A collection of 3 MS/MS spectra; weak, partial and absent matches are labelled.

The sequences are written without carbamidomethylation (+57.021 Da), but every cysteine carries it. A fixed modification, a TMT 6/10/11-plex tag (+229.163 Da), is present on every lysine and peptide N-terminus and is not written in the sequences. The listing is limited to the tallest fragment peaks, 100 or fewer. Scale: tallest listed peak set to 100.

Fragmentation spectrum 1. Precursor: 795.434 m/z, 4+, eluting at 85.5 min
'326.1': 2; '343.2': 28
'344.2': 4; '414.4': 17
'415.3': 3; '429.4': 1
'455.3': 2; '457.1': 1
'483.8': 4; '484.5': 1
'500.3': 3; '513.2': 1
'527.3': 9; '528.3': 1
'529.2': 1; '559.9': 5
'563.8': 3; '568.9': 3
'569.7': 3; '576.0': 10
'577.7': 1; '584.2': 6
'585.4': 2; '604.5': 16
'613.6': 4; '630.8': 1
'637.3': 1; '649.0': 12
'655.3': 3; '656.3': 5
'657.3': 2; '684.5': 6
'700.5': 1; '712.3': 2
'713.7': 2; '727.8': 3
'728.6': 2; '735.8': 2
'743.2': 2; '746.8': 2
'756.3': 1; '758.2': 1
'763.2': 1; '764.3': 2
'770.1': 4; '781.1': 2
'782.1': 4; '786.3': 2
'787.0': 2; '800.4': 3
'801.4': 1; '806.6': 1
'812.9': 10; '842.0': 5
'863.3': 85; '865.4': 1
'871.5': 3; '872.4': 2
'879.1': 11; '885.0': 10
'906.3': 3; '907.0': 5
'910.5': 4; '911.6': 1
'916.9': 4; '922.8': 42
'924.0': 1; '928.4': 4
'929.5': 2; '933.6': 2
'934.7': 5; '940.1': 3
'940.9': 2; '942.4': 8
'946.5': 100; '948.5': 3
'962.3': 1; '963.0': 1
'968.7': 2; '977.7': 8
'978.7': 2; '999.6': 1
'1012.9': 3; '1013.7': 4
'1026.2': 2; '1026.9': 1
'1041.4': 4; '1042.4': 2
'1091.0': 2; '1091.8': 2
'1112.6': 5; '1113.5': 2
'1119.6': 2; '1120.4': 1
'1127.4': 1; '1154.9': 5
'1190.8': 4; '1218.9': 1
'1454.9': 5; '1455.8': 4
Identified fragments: 343.2 -> y3, 414.4 -> y4, 527.3 -> y5, 656.3 -> y6, 800.4 -> y8, 871.5 -> y9, 500.3 -> y11++, 1454.9 -> y16, 727.8 -> y16++, 977.7 -> y19++, 649.0 -> b12++, 863.3 -> b14++, 948.5 -> b8-H2O, 942.4 -> y10 or y18++, 415.3 -> y4 13C, 528.3 -> y5 13C, 657.3 -> y6 13C, 801.4 -> y8 13C, 872.4 -> y9 13C, 1455.8 -> y16 13C
Putative IDs: {"VSPAPVEGSTAAAKPTGAEGAAGSELAPAR": "99%"}

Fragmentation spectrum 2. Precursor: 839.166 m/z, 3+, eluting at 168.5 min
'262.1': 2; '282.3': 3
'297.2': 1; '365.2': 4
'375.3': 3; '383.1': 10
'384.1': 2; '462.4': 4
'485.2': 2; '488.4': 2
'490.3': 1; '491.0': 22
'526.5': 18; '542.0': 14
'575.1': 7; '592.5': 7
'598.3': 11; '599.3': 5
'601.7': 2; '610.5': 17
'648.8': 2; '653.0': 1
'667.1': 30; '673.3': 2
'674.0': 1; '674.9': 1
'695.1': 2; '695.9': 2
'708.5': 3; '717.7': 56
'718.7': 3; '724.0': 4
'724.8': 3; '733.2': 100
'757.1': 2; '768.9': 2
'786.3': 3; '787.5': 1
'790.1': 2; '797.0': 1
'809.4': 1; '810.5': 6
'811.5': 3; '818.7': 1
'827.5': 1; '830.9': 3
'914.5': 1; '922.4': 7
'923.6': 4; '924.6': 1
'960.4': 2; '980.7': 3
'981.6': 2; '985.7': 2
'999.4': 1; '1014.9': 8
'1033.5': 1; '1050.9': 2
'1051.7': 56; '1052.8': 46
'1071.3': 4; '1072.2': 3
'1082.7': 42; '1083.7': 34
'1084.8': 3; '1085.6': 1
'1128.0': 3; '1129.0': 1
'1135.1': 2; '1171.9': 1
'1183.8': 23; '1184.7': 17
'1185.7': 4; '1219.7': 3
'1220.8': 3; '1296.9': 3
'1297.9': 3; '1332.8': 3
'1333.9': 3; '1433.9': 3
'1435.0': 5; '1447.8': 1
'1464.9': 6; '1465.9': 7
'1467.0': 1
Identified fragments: 375.3 -> y3, 673.3 -> y6, 985.7 -> y9, 1082.7 -> y10, 542.0 -> y10++, 1183.8 -> y11, 592.5 -> y11++, 1296.9 -> y12, 1464.9 -> y14, 733.2 -> y14++, 598.3 -> b4, 810.5 -> b6, 980.7 -> b8, 491.0 -> b8++, 526.5 -> b9++, 1219.7 -> b11, 610.5 -> b11++, 1332.8 -> b12, 667.1 -> b12++, 1433.9 -> b13, 717.7 -> b13++, 1071.3 -> b20++, 724.0 -> y14-H2O++, 708.5 -> b13-H2O++, 757.1 -> b14-H2O++, 1051.7 -> b9 or y21++, 599.3 -> b4 13C, 811.5 -> b6 13C, 981.6 -> b8 13C, 1083.7 -> y10 13C, 1184.7 -> y11 13C, 1220.8 -> b11 13C, 1297.9 -> y12 13C, 1465.9 -> y14 13C
Putative IDs: {"LAALPDLGAPAITPAQLNALLSR": "99%"}

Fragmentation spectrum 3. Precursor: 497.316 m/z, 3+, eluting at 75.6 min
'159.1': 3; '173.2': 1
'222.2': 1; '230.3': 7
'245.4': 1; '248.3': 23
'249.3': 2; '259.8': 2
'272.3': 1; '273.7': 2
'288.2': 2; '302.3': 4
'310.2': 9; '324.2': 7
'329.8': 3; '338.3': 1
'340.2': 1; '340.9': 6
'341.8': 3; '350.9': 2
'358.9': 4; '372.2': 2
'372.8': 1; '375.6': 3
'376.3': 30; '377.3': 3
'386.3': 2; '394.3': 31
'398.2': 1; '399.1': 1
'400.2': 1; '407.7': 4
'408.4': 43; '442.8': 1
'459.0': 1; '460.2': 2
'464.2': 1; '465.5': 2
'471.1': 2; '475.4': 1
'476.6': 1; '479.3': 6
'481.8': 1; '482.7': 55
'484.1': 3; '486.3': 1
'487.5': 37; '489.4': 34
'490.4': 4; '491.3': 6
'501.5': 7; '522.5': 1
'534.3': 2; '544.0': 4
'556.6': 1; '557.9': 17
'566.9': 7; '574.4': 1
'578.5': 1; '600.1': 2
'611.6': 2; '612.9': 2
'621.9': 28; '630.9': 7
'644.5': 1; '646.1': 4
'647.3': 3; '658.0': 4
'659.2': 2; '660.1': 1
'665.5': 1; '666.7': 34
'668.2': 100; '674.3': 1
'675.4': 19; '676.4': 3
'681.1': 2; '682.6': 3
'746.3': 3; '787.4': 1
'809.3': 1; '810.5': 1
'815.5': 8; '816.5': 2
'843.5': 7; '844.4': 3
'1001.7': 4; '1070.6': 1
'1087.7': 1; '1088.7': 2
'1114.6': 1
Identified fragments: 376.3 -> y1, 489.4 -> y2, 675.4 -> y4, 358.9 -> b4++, 815.5 -> b5, 408.4 -> b5++, 1001.7 -> b7, 377.3 -> y1 13C, 676.4 -> y4 13C, 816.5 -> b5 13C
Putative IDs: {"EMILVSVLK": "70%"}

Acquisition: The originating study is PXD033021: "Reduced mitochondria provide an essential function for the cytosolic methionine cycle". Sample origin: Paratrimastix pyriformis. Protease for the digest: trypsin. Acquired on Orbitrap Fusion with CID. Low-resolution MS/MS; allow 0.5 m/z on fragment masses.